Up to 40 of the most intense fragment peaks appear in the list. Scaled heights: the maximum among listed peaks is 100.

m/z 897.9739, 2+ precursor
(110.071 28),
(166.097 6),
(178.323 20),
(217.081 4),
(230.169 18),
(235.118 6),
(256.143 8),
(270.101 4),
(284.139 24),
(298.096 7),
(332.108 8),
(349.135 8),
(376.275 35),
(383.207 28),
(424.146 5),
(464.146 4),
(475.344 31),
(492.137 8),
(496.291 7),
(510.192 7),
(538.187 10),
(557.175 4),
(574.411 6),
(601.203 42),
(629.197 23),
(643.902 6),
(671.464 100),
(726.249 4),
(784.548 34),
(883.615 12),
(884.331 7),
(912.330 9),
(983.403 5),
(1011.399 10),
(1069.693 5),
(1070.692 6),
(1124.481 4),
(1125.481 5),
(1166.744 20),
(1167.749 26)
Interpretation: TDDC(cam)HPWVLPVVK(tmt)
Estimated confidence: confident
PTMs: carbamidomethylation on C4 and a TMT 6/10/11-plex tag on K13
Elemental formula: C79[13C]4H128N19[15N]O22S
Calculated monoisotopic mass: 1793.9337 Da
Backbone bonds with an ion: 11 of 12
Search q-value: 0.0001
Taxon: Homo sapiens
Observed mass: 1793.933 Da
Order not shown by the fragments: T1-D2
Fragment matches:
immonium H: 110.071
b2: 217.081
intact tag: 230.169
int(HP): 235.118
int(PW-CO): 256.143
int(C(cam)H-CO): 270.101
int(PW): 284.139
int(C(cam)H): 298.096
b3: 332.108
y1: 376.275
int(PWV): 383.207
a4: 464.146
y2: 475.344
b4: 492.137
int(PWVL): 496.291
y3: 574.411
a5: 601.203
b5: 629.197
y4: 671.464
b6: 726.249
y5: 784.548
y6: 883.615
a7: 884.331
b7: 912.330
a8: 983.403
b8: 1011.399
y7: 1069.693
y7 13C: 1070.692
b9: 1124.481
b9 13C: 1125.481
y8: 1166.744
y8 13C: 1167.749

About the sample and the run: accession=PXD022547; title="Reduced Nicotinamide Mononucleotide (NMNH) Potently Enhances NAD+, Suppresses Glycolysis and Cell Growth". The sample was taken from Homo sapiens. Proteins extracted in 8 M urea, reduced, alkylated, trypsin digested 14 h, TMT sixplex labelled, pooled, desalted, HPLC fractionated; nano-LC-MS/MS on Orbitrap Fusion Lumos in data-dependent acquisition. Sample details: material: cultured cells. Digestion protease: trypsin. The mass spectrometer used was Orbitrap Fusion Lumos, with HCD as the fragmentation method.